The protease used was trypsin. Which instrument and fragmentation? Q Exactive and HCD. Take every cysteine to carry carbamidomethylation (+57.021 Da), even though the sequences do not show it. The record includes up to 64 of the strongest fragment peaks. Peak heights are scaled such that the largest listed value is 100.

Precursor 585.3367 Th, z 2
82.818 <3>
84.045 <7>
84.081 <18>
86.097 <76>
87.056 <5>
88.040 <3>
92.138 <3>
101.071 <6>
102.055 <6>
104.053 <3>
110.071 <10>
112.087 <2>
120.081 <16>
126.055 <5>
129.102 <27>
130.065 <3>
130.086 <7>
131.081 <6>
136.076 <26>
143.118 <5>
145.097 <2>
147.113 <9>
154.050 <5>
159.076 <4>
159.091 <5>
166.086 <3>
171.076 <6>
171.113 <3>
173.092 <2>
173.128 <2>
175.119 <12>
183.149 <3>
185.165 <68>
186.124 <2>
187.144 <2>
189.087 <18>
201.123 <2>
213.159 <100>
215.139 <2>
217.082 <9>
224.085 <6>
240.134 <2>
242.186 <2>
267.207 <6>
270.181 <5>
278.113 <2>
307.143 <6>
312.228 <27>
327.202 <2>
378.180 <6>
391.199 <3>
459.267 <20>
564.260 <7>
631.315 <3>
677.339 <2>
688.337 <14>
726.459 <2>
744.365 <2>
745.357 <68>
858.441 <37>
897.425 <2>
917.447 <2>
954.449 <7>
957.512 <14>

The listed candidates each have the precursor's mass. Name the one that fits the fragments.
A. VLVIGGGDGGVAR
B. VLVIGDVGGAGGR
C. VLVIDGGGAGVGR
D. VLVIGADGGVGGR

A

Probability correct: 0.99
Assigned peaks: 86.097 Imm-L/I; 88.040 Imm-D; 112.087 Imm-R-17; 143.118 internal IG-28; 171.113 internal IG; 175.119 y1; 185.165 a2; 213.159 b2; 270.181 internal VIG; 312.228 b3; 327.202 internal VIGG; 459.267 y5; 631.315 y7; 688.337 y8; 745.357 y9; 858.441 y10; 957.512 y11